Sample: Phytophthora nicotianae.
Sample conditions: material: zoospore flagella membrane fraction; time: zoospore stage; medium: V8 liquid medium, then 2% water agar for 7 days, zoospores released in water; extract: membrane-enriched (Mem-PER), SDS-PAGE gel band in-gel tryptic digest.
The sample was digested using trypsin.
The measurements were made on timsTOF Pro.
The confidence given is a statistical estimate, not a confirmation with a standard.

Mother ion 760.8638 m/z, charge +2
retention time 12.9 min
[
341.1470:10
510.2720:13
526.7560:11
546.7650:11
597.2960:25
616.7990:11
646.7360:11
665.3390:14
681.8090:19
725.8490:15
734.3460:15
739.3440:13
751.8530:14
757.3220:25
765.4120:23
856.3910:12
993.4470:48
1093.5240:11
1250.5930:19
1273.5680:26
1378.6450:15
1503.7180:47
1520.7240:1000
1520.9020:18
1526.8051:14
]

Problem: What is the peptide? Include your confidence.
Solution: AAQGTVHVC[Carbamidomethyl]FSDTK
Match probability: 99%
Could also be: none close

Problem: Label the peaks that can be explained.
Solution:
- b6-H2O+, 510.2720
- y9++, 546.7650
- y5+, 597.2960
- y11-H2O++, 616.7990
- b7+, 665.3390
- parent-H2O++, 751.8530
- y6+, 757.3220
- y7+, 856.3910
- y8+, 993.4470
- y11+, 1250.5930
- b12+, 1273.5680
- y12+, 1378.6450
- parent+, 1520.7240

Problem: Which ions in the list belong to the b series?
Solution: b7 and b12.

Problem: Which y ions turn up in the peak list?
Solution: y5, y6, y7, y8, y9, y11 and y12.

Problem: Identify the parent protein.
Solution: Uncharacterized protein (AM587_10004340, A0A0W8CW84), residues 2768 to 2781; the same sequence is also encoded elsewhere (other genes: 4).